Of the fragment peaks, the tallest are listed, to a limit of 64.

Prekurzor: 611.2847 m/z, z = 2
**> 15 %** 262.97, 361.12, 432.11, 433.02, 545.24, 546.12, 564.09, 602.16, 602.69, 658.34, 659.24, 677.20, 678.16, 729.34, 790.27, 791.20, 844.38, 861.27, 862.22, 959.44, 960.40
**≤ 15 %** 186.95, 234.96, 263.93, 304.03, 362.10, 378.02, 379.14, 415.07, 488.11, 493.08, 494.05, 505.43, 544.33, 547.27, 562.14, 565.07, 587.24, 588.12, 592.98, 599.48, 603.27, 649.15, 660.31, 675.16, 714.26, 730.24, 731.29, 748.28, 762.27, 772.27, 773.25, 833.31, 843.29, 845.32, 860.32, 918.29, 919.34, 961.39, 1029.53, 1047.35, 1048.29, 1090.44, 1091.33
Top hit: M[+15.9949]RQDLEEER (fairly high)
Modified residues: oxidation on M1; Calculated monoisotopic mass: 1220.5456 Da; Mass error: +7.6 ppm; Matched intensity: 25%; Protein match: Polycystin-2-like protein 1 (PKD2L1, Q9P0L9); Measured neutral mass: 1220.555 Da; Stretches of unproven order: M1-Q3
Assigned peaks: 432.11 is b3, 790.27 is y6, 602.16 is precursor-H2O 2+, 791.20 is y6 13C, 1047.35 is b8, 918.29 is y7 or b7, 772.27 is b6-NH3 or y6-H2O, 304.03 is b2 or y2, 1048.29 is b8 13C, 675.16 is y5, 562.14 is y4

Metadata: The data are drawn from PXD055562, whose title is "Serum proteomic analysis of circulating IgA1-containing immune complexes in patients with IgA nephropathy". The origin of the sample is Homo sapiens. The sample: material: blood serum; extract: monomeric IgA1 fraction. Digestion of the proteins employed trypsin. The mass spectrometer used for acquisition was LTQ Orbitrap Velos. Fragment masses are of low resolution, good to about 0.5 m/z.